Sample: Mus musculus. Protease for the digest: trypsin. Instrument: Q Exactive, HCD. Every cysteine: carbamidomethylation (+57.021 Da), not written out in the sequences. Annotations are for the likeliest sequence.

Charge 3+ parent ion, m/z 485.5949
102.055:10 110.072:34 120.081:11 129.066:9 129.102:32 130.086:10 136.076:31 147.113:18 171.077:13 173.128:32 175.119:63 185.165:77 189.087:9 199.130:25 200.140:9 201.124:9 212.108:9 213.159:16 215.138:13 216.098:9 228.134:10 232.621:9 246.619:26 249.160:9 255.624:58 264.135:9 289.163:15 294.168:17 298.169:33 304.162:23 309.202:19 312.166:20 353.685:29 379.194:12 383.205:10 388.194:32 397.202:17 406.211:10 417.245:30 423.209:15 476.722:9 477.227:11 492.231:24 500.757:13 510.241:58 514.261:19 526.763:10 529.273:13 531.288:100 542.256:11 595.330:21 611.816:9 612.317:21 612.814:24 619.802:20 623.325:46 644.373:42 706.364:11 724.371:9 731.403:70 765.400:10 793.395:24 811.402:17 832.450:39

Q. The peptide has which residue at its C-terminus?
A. Arginine, R.

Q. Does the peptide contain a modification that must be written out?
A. No reportable modification.

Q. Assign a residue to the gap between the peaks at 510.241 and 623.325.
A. Observed 113.084, residue mass 113.084, matched to leucine or isoleucine (L/I).

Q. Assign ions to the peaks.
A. y1 at 175.12, y2 at 304.16, y3 at 417.25, y4 at 531.29, y5 at 644.37, y6 at 731.40, y7 at 832.45, b2 at 294.17, b3 at 423.21, b3(2+) at 212.11, b4 at 510.24, b4(2+) at 255.62, b5 at 623.33, b5(2+) at 312.17, b6 at 724.37, b7 at 811.40, y4-NH3 at 514.26, b4-H2O at 492.23, b4-H2O(2+) at 246.62, b6-H2O at 706.36, b6-H2O(2+) at 353.69, b7-H2O at 793.40, b7-H2O(2+) at 397.20, a5 at 595.33, TS-H2O internal at 171.08, SL-CO internal at 173.13, TS internal at 189.09, LN-CO internal at 200.14, SL internal at 201.12, LT internal at 215.14, LN internal at 228.13, imm(E) at 102.06, imm(H) at 110.07

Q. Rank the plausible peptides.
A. RHESLTSLNLER (99%)

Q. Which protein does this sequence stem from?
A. Protein FAM162A (Fam162a, Q9D6U8), residues 129 to 140.